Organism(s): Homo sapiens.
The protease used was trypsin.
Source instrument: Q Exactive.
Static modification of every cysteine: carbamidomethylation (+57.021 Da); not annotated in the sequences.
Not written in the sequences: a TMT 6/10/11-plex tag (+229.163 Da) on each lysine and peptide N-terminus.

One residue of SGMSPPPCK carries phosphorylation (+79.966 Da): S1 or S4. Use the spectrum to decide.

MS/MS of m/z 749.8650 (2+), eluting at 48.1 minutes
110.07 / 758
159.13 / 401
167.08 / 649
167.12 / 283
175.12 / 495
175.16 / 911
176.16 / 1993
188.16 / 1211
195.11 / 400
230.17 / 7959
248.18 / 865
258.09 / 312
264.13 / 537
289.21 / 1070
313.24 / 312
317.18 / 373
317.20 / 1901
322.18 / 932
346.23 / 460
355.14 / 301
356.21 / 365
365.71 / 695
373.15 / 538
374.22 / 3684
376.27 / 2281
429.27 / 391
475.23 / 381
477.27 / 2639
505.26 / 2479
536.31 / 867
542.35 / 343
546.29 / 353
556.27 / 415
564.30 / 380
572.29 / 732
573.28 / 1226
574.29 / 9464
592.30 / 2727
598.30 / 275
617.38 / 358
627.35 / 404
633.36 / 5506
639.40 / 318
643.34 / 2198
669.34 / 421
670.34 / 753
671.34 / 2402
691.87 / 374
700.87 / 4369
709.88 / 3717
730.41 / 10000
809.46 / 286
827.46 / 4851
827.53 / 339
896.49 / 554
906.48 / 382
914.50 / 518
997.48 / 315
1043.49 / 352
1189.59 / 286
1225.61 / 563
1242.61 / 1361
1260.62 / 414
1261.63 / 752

The modified site is S4, giving SGMS(+79.97)PPPCK. What is seen for b1+ at 317.20, b2+ at 374.22 and b3+ at 505.26 fits S4 and does not fit S1.

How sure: 0.99
What each peak is:
m/z 730.41: y4+
m/z 574.29: b4-H3PO4+
m/z 230.17: cleaved tag
m/z 633.36: y3+
m/z 827.46: y5+
m/z 700.87: precursor-H3PO4++
m/z 374.22: b2+
m/z 477.27: a3+
m/z 505.26: b3+
m/z 671.34: b5-H3PO4+
m/z 376.27: y1+
m/z 317.20: b1+
m/z 289.21: a1+
m/z 536.31: y2+
m/z 365.71: y4++
m/z 896.49: y6-H3PO4+
m/z 346.23: a2+
m/z 195.11: internal PP
m/z 356.21: b2-H2O+
m/z 258.09: internal PC
m/z 355.14: internal PPC
m/z 167.12: internal PP-CO